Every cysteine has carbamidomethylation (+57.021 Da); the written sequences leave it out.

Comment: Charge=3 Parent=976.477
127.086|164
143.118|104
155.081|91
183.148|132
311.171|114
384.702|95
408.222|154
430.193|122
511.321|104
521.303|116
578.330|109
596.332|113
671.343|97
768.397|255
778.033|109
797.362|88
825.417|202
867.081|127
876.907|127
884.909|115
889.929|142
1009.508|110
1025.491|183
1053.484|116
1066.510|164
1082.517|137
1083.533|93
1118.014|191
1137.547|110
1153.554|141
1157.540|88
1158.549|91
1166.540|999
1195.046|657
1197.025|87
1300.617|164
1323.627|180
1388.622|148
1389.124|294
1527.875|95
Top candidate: GLTGPIGPP[Oxidation]GP[Oxidation]AGAP[Oxidation]GDKGEAGP[Oxidation]SGPP[Oxidation]GPTGAR, probability 0.25; else GLTGPIGP[Oxidation]P[Oxidation]GPAGAP[Oxidation]GDKGEAGP[Oxidation]SGPP[Oxidation]GPTGAR, probability 0.10
Precursor neutral mass: 2926.409 Da
Labelled peaks under the best match: {"1166.54": "y(26)(2+)", "1195.05": "y(27)(2+)", "768.40": "y(8)", "825.42": "y(9)", "1118.01": "y(25)(2+)", "1025.49": "y(11)", "127.09": "GP-CO internal", "408.22": "b(5)-H2O", "1153.55": "y(13)", "1082.52": "y(12)", "876.91": "y(19)(2+)", "430.19": "DKGE internal", "521.30": "b(6)-H2O", "311.17": "b(4)-H2O", "596.33": "b(7)", "578.33": "b(7)-H2O", "143.12": "a(2)", "671.34": "y(7)", "384.70": "y(8)(2+)", "155.08": "GP internal", "1157.54": "y(26)-H2O(2+)"}

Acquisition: Enzymatic digestion was performed using trypsin. Instrument used: LTQ Orbitrap Velos.